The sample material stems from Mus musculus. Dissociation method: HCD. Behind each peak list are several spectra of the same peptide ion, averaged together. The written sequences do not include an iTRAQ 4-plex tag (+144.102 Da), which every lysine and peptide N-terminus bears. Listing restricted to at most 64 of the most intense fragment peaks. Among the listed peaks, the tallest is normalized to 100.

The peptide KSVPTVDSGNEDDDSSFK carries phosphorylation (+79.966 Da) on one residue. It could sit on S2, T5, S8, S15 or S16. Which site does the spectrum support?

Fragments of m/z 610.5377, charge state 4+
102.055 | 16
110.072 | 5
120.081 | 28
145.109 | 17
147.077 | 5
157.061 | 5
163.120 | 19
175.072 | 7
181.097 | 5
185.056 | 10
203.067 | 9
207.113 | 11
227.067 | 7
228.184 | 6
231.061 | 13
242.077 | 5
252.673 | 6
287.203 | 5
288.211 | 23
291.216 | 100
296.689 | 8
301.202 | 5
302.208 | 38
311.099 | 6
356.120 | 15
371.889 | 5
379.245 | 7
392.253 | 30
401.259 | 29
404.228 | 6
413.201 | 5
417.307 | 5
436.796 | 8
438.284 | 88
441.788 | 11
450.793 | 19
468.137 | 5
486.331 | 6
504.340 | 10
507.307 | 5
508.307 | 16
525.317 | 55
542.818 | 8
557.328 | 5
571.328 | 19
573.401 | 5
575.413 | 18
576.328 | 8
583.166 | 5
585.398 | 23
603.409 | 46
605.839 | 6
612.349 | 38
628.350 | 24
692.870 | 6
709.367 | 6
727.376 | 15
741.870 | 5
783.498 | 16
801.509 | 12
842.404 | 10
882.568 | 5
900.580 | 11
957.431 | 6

The ion evidence from b5^2 at 401.259, b6^2 at 450.793 and b5 at 801.509 matches a modified S8 and not a modification on T5. Agreement with b3^2 at 302.208, b5^2 at 401.259 and b3 at 603.409 is found for S8 but not for S2. ion(s): y4 at 612.349, y5 at 727.376 and y6 at 842.404 | fits: S8 | does not fit: S15. S8 carries the modification: KSVPTVDS(+79.97)GNEDDDSSFK.

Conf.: confident, 99%
Peak identities:
ion	m/z
y1	291.216
y2	438.284
y3	525.317
y4	612.349
y5	727.376
y6	842.404
y7	957.431
b1	417.307
b2	504.340
b2^2	252.673
b3	603.409
b3^2	302.208
b5	801.509
b5^2	401.259
b6	900.580
b6^2	450.793
b7^2	508.307
y3-H2O	507.307
y5-H2O	709.367
b2-H2O	486.331
b3-H2O	585.398
b5-H2O	783.498
b5-H2O^2	392.253
b6-H2O	882.568
b6-H2O^2	441.788
b8-H3PO4^2	542.818
b9-H3PO4^2	571.328
b10-H3PO4^2	628.350
b11-H3PO4^2	692.870
a3	575.413
int. SS-CO	147.077
int. SS-H2O	157.061
int. SS	175.072
int. DS-H2O	185.056
int. DS	203.067
int. DD	231.061
int. PTVD	413.201
immonium E	102.055
immonium F	120.081
whole tag	145.109